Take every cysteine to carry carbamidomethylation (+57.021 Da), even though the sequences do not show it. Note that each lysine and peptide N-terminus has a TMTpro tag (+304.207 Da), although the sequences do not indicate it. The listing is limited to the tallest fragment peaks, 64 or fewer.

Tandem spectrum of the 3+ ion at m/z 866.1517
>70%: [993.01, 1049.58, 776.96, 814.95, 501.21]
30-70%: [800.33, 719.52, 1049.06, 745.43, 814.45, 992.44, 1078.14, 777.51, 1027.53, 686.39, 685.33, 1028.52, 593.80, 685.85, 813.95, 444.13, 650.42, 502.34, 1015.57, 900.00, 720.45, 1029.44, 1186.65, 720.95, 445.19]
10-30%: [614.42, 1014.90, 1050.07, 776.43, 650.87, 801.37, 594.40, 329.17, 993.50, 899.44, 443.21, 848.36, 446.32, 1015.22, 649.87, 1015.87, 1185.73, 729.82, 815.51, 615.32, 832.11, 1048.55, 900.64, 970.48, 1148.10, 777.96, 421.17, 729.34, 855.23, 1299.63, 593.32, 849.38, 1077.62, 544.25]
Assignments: 329.17: y3; 444.13: y4; 501.21: y5; 685.33: y7; 800.33: y8; 970.48: y10; 1027.53: y11; 848.36: y18^2; 1015.57: b6; 1185.73: b8; 593.32: b8^2; 729.34: b11^2; 814.45: b13^2; 899.44: b15^2; 992.44: b17^2; 1049.06: b18^2; 776.43: b12-18^2; 614.42: y13^2 or y6; 649.87: y14^2 or b9^2; 801.37: y8 13C
Rank 1: WVSQPIAVLASLGVADALGDGPR
Match probability: 0.90
Modified residues: only the fixed ones; Theoretical neutral mass: 2595.4345 Da; Explained intensity: 32%; Species: Streptomyces formicae; Precursor neutral mass: 2595.433 Da; Stretches of unproven order: W1-P5, A7-V8, L9-S11, V14-A15, G21-R23

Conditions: Sample origin: Streptomyces formicae. The sample: material: whole-cell biomass; medium: SFM agar; time: 5 days growth. Protein cleavage by trypsin. For these measurements the instrument was Orbitrap Eclipse and fragmentation was done by CID. Fragments were measured at unit resolution, so match them within 0.5 m/z.